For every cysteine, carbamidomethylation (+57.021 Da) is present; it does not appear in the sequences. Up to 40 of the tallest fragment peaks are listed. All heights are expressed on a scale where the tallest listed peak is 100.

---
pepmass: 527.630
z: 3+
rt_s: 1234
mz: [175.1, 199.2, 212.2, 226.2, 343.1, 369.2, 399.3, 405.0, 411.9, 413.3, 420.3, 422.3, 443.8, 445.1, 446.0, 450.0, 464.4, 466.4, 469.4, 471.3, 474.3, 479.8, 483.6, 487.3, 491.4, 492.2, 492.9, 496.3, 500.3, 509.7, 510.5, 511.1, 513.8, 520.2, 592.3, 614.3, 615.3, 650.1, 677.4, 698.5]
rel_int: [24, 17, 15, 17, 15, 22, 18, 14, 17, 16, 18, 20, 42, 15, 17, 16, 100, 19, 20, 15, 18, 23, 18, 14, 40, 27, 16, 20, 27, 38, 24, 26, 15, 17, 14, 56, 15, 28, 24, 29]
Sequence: KPEPPVKQSVATSGR, 98%
Modified residues: none; Chemical formula: C68H117N21O22; Calculated monoisotopic mass: 1579.8682 Da; Explained intensity: 27%; Backbone bonds with an ion: 7 of 14; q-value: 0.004; Source protein: ATPase MORC2A (Morc2a, Q69ZX6); Residues: 720-734; Taxon: Mus musculus; Observed mass: 1579.868 Da; Residues whose order the peaks leave open: K1-P2, P4-Q8, T12-G14
Peak labels: y12++ 614.3, b8-H2O++ 443.8, y5 491.4, y7 677.4, y1 175.1, b9++ 496.3, y4 420.3, y5-NH3 474.3, b2 226.2

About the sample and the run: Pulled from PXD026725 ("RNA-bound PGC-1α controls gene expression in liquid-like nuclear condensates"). Species of origin: Mus musculus. The enzyme used for digestion was trypsin. Fragment tolerance: 0.5 m/z.